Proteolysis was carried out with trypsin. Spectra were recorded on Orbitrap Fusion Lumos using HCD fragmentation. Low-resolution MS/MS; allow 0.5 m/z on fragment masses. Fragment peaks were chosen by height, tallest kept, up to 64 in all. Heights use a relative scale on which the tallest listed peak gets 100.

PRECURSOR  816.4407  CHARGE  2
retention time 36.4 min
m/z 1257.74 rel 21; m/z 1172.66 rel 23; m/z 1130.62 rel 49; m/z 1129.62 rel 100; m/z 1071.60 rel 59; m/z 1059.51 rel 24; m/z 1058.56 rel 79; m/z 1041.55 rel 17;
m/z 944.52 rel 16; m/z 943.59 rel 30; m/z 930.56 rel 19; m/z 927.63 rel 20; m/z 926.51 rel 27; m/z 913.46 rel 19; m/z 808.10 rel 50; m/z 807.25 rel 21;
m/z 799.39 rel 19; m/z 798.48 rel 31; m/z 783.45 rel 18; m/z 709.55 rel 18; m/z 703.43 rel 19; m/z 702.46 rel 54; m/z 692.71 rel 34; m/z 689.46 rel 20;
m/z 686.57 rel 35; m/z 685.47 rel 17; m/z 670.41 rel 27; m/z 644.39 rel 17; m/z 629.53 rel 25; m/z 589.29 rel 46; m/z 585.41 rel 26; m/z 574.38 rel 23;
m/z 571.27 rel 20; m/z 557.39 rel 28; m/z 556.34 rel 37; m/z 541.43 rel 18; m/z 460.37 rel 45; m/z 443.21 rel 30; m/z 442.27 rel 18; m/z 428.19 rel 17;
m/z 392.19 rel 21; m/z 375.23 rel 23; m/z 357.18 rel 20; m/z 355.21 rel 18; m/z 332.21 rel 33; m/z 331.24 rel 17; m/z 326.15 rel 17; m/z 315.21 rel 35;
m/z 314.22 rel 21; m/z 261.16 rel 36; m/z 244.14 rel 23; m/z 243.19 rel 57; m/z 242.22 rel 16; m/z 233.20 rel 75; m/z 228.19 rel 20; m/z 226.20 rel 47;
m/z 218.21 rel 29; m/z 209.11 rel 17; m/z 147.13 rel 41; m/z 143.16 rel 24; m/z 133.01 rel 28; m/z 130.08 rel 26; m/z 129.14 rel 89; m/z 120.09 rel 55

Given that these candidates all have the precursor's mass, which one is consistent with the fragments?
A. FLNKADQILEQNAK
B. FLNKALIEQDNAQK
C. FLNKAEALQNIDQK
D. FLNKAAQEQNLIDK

A = FLNKADQILEQNAK.

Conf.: 0.99
Peaks accounted for:
* 129.14 = y1-18
* 147.13 = y1
* 218.21 = y2
* 233.20 = a2
* 243.19 = b2-18
* 261.16 = b2
* 314.22 = y3-18
* 315.21 = y3-17
* 332.21 = y3
* 357.18 = b3-18
* 375.23 = b3
* 442.27 = y4-18
* 443.21 = y4-17
* 460.37 = y4
* 556.34 = b5-18
* 571.27 = y5-18
* 574.38 = b5
* 589.29 = y5
* 629.53 = y11^2
* 685.47 = y6-17
* 686.57 = y12^2
* 689.46 = b6
* 702.46 = y6
* 703.43 = y6 isotope
* 913.46 = b8-17
* 926.51 = y8-17
* 927.63 = y8-17 isotope
* 930.56 = b8
* 943.59 = y8
* 944.52 = y8 isotope
* 1041.55 = y9-17
* 1058.56 = y9
* 1059.51 = y9 isotope
* 1129.62 = y10
* 1130.62 = y10 isotope
* 1172.66 = b10
* 1257.74 = y11